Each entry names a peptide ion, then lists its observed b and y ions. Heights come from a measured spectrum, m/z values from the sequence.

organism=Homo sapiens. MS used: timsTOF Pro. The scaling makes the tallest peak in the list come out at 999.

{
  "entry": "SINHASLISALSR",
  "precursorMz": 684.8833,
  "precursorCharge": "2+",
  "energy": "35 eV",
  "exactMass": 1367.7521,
  "mz": [375.24, 452.23, 523.26, 533.30, 610.29, 646.39, 723.38, 759.47, 836.46, 846.50, 917.54, 923.49, 994.53, 1054.60],
  "rel": [572, 164, 355, 210, 158, 618, 401, 453, 565, 769, 999, 151, 309, 473],
  "annotation": ["y3", "b4", "b5", "y5", "b6", "y6", "b7", "y7", "b8", "y8", "y9", "b9", "b10", "y10"]
}

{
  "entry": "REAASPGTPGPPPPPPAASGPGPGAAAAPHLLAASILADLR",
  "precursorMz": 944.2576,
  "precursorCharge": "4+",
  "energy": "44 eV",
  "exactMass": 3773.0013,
  "mz": [286.15, 288.20, 385.69, 403.23, 428.23, 462.73, 474.27, 511.26, 515.26, 559.78, 587.35, 608.31, 612.31, 656.84, 669.33, 695.41, 700.44, 705.36, 770.38, 787.47, 789.41, 837.49, 858.50, 867.43, 868.44, 896.95, 924.45, 929.54, 943.04, 945.48, 991.56, 1020.07, 1021.51, 1022.52, 1042.63, 1063.59, 1099.11, 1118.56, 1134.63, 1157.58, 1183.15, 1215.61, 1231.68, 1280.21, 1328.73, 1377.26],
  "rel": [267, 119, 414, 278, 329, 465, 255, 295, 999, 676, 335, 431, 142, 624, 579, 358, 136, 159, 556, 358, 272, 324, 216, 221, 68, 182, 403, 369, 261, 295, 312, 182, 148, 238, 358, 340, 601, 363, 176, 272, 324, 340, 142, 318, 57, 165],
  "annotation": ["b2", "y2", "b8++", "y3", "b4", "b10++", "y4", "b11++", "b5", "b12++", "y5", "b13++", "b6", "b14++", "b7", "y13++", "y6", "b15++", "b8", "y7", "b17++", "y17++", "y8", "b9", "b19++", "b20++", "b10", "y9", "y20++", "b21++", "y21++", "y22++", "b11", "b23++", "y10", "y23++", "y24++", "b12", "y25++", "b27++", "y26++", "b13", "y27++", "y28++", "y29++", "y30++"]
}

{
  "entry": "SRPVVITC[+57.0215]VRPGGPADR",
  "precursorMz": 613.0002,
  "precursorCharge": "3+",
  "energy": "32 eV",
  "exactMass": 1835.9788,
  "mz": [244.14, 440.26, 515.26, 539.33, 572.28, 584.83, 593.29, 652.41, 669.33, 690.38, 699.37, 748.90, 797.43, 831.94, 875.48, 913.49, 924.50],
  "rel": [390, 406, 483, 288, 559, 872, 271, 381, 500, 999, 584, 279, 974, 390, 398, 398, 245],
  "annotation": ["b2", "b4", "y5", "b5", "y6", "b10++", "y11++", "b6", "y7", "b13++", "y13++", "y14++", "y15++", "b16++", "y16++", "b8", "y9"]
}

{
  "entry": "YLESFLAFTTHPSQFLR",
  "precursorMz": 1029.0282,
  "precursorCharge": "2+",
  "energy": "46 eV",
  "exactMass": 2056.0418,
  "mz": [277.15, 288.20, 406.20, 435.27, 493.23, 563.33, 640.30, 650.36, 747.41, 753.38, 824.42, 884.47, 971.49, 985.52, 1072.54, 1086.57, 1233.64, 1304.67, 1310.64, 1417.76, 1651.86],
  "rel": [329, 288, 650, 402, 154, 315, 355, 302, 684, 295, 463, 362, 221, 228, 375, 235, 94, 999, 80, 315, 74],
  "annotation": ["b2", "y2", "b3", "y3", "b4", "y4", "b5", "y5", "y6", "b6", "b7", "y7", "b8", "y8", "b9", "y9", "y10", "y11", "b11", "y12", "y14"]
}

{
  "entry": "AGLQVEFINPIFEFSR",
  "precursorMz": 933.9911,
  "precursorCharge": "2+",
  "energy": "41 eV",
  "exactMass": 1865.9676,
  "mz": [242.15, 262.15, 370.21, 409.22, 469.28, 538.26, 598.32, 685.33, 745.39, 798.41, 858.47, 895.47, 972.51, 1009.51, 1122.59, 1269.66, 1398.71, 1497.77],
  "rel": [385, 679, 999, 540, 549, 434, 835, 786, 516, 385, 442, 860, 123, 500, 663, 246, 491, 197],
  "annotation": ["b3", "y2", "b4", "y3", "b5", "y4", "b6", "y5", "b7", "y6", "b8", "y7", "b9", "y8", "y9", "y10", "y11", "y12"]
}